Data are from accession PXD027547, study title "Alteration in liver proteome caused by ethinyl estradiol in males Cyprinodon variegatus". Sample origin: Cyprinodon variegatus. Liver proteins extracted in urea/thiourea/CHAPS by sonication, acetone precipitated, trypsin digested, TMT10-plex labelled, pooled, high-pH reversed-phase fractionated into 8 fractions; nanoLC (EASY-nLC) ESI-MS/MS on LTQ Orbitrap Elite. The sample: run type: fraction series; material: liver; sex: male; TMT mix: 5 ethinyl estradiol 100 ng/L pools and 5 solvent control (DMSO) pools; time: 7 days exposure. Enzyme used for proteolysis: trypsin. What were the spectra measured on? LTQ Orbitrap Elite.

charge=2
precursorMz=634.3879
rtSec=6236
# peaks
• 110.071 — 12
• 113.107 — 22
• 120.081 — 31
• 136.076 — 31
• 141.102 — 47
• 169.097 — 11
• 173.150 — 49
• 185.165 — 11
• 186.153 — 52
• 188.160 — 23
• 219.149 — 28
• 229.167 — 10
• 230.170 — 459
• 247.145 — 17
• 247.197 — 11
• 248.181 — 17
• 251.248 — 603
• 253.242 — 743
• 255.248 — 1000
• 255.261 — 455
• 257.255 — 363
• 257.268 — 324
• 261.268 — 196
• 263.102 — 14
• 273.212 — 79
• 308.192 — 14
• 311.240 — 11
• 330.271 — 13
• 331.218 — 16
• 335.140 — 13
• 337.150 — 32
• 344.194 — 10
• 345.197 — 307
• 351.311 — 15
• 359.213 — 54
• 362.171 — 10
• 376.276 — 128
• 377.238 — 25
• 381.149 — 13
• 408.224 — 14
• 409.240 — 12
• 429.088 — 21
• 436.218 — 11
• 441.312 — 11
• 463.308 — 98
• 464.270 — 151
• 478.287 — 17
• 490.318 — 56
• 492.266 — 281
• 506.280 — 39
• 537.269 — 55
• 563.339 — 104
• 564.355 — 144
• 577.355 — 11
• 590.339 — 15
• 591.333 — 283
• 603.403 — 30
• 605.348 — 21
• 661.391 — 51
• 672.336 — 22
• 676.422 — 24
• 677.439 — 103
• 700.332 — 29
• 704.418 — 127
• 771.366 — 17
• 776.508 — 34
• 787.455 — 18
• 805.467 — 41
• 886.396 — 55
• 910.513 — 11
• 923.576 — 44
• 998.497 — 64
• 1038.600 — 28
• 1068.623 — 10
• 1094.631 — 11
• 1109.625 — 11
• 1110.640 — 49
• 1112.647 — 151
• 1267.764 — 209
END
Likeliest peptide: [TMT6plex]-DVFITSK[TMT6plex] (0.50) or [TMT6plex]-DFVITSK[TMT6plex] (0.45)
Peak identities (first sequence):
mz,ion
230.170,intact tag
345.197,b1
591.333,b3
1267.764,parent
564.355,y3
376.276,y1
704.418,b4
563.339,a3
677.439,y4
463.308,y2
923.576,y6
805.467,b5
120.081,imm F
676.422,a4
787.455,b5-H2O